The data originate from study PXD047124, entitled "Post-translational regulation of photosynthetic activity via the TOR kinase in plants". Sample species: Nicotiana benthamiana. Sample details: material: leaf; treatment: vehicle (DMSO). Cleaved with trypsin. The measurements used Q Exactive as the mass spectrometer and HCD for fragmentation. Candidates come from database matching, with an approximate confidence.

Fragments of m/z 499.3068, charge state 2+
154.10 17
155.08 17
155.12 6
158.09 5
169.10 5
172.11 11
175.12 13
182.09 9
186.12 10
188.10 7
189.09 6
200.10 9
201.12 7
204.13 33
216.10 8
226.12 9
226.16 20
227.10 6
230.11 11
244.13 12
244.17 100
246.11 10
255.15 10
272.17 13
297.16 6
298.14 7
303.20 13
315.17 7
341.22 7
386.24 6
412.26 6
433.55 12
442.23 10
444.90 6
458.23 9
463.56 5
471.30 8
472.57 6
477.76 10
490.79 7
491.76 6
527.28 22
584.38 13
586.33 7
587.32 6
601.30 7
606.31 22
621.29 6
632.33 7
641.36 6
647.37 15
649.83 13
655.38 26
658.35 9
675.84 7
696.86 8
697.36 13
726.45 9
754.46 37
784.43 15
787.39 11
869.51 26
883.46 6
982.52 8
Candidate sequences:
#1 KDAVIGAVPK | 99%
Modified residues: none
Monoisotopic mass: 996.5968 Da
Share of listed intensity explained: 38%
Bond coverage: 7 of 9
Order not fixed by the main ion series: G6-A7, P9-K10
Peak labels:
m/z 244.17: y2
m/z 754.46: b8
m/z 655.38: b7
m/z 869.51: y9
m/z 226.16: y2-H2O
m/z 584.38: y6
m/z 244.13: b2
m/z 226.12: b2-H2O
m/z 726.45: a8
m/z 471.30: y5
m/z 490.79: precursor-NH3^2
m/z 341.22: int(AVIG)
m/z 315.17: b3
m/z 298.14: b3-NH3
m/z 227.10: b2-NH3
m/z 297.16: b3-H2O